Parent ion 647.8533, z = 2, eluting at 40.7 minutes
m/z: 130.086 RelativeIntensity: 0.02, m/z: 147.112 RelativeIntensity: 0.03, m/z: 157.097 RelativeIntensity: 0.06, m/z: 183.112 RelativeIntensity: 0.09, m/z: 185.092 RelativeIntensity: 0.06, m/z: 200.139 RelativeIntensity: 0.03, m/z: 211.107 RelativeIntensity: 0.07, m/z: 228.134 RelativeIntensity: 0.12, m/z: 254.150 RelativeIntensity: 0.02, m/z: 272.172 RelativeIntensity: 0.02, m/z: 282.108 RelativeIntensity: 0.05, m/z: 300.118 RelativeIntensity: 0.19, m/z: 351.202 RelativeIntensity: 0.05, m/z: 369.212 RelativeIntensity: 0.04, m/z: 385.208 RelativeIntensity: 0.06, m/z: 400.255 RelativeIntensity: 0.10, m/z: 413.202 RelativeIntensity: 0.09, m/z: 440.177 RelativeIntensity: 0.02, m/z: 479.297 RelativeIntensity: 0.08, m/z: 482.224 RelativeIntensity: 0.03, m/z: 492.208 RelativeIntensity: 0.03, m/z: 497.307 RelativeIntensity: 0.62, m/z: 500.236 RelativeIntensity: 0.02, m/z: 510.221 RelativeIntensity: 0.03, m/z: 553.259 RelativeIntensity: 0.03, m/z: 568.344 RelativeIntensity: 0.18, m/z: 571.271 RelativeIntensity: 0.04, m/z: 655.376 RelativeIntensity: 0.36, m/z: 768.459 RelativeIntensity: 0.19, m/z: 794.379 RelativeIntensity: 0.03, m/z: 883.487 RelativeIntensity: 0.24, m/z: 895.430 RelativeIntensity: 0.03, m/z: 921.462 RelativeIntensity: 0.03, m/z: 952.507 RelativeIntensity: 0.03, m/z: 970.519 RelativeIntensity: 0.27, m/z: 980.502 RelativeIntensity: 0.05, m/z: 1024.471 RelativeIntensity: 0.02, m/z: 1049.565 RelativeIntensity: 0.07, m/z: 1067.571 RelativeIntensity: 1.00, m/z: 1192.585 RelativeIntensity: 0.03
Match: LNPSDLSAPPGVK (confidence 99%)
Theoretical neutral mass: 1293.6929 Da; Precursor mass error: -0.6 ppm; Cleavages seen: 9 of 12; Species: Staphylococcus aureus; Observed mass: 1293.692 Da; Order not fixed by the main ion series: L1-N2, P10-V12
Explained peaks: 130.086 (y1-NH3); 147.112 (y1); 157.097 (int(GV)); 185.092 (int(PS)); 200.139 (a2); 211.107 (b2-NH3); 228.134 (b2); 254.150 (int(PGV)); 282.108 (int(PSD-H2O)); 300.118 (int(PSD)); 351.202 (int(PPGV)); 369.212 (int(LSAP)); 400.255 (y4); 413.202 (int(PSDL)); 497.307 (y5); 500.236 (int(PSDLS)); 510.221 (b5-NH3); 568.344 (y6); 571.271 (int(PSDLSA)); 655.376 (y7); 768.459 (y8); 883.487 (y9); 952.507 (y10-H2O); 970.519 (y10); 1049.565 (y11-H2O); 1067.571 (y11)

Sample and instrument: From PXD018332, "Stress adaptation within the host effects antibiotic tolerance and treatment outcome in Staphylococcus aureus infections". The biological source of the sample is Staphylococcus aureus. The study asks how host-mediated stress (acidic pH, neutrophils, murine abscesses) and antibiotic treatment promote antibiotic-tolerant persisters in Staphylococcus aureus. Proteomics of insoluble protein fractions was used to link protein aggregation with dormancy and regrowth. Conditions of this sample: extract: insoluble protein fraction, trypsin digest. Digest: trypsin. MS/MS acquired on Q Exactive.